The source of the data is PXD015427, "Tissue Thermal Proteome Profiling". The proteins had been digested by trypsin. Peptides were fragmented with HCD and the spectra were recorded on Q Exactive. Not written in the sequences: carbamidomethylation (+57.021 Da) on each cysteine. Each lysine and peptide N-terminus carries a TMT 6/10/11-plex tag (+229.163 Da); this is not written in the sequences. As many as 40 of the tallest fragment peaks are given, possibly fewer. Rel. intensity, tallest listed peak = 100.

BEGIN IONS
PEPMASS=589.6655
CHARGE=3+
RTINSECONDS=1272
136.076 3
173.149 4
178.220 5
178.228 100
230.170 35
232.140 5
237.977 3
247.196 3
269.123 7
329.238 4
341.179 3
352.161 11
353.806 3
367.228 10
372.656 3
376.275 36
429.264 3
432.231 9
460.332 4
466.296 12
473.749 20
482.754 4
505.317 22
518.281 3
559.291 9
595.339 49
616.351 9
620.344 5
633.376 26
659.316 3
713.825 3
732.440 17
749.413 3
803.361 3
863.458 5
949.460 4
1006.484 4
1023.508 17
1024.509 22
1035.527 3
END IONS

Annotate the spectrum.
376.28 (y1+ +K) | 505.32 (y2+ +E) | 633.38 (y3+ +Q) | 732.44 (y4+ +V) | 367.23 (b1+ +H) | 466.30 (b2+ +V) | 595.34 (b3+ +E) | 749.41 (b5+ +PG) | 863.46 (b6+ +N) | 432.23 (b6++) | 482.75 (b7++ +T) | 616.35 (y3-NH3+) | 473.75 (b7-H2O++) | 559.29 (b9-NH3++) | 269.12 (internal-PGN) | 230.17 (cleaved tag)

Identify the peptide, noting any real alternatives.
HVEPGNTAVQEK
Confidence in the match: 0.99

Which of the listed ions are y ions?
y1, y2, y3 and y4.

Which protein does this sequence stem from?
Hydroxyacylglutathione hydrolase, mitochondrial (Hagh, O35952), residues 234 to 245.